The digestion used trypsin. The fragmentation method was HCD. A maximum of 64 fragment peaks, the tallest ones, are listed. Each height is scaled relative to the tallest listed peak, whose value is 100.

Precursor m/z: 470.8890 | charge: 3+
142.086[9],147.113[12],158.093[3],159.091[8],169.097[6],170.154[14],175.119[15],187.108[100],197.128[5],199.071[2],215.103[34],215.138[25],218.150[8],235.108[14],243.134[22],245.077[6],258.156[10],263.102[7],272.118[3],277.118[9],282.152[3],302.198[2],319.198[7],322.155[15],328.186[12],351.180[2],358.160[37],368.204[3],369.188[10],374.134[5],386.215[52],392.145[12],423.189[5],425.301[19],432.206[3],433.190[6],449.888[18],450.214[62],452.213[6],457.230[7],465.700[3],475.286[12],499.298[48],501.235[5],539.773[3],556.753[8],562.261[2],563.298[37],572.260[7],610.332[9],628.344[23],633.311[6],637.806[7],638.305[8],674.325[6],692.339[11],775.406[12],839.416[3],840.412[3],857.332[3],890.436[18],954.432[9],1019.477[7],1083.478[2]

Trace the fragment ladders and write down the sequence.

Precursor neutral mass is 1409.645 Da (m/z 470.8890, charge state 3+).

y ions, from the C-terminus, starting at water plus a proton (19.018):
y1 175.119: +156.101 = R
y2 322.155: +147.036 = M(+15.99)
y3 450.214: +128.059 = Q
y4 563.298: +113.084 = L/I
y5 692.339: +129.041 = E
y6 839.416: +147.077 = F
y7 954.432: +115.016 = D
y8 1083.478: +129.046 = E
Difference between MH+ and the last y ion: 327.17 = a gap, left open

b series, read from the N-terminus, starting from a proton (1.007):
b2 215.103: +214.096 = possibly D + V (order not shown)
b3 328.186: +113.083 = L/I
b4 457.230: +129.044 = E
b5 572.260: +115.030 = D

Reading, N- to C-terminus: [gap 214.096]LEDFELQM[Oxidation]R (unresolved stretches are given as masses). L stands for leucine or isoleucine, which have the same mass.

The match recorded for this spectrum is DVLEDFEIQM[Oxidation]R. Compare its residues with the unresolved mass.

214.096: DV, 214.095 by calculation
Its calculated mass is 1409.650 Da, and the precursor gives 1409.645.

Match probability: 0.99
Labelled peaks:
175.119,y1
322.155,y2
450.214,y3
563.298,y4
282.152,y4^2
692.339,y5
839.416,y6
954.432,y7
1083.478,y8
215.103,b2
328.186,b3
457.230,b4
572.260,b5
158.093,y1-17
258.156,y2-64
386.215,y3-64
432.206,y3-18
433.190,y3-17
499.298,y4-64
628.344,y5-64
674.325,y5-18
775.406,y6-64
890.436,y7-64
1019.477,y8-64
187.108,a2
358.160,int LED
374.134,int EDF-18
392.145,int EDF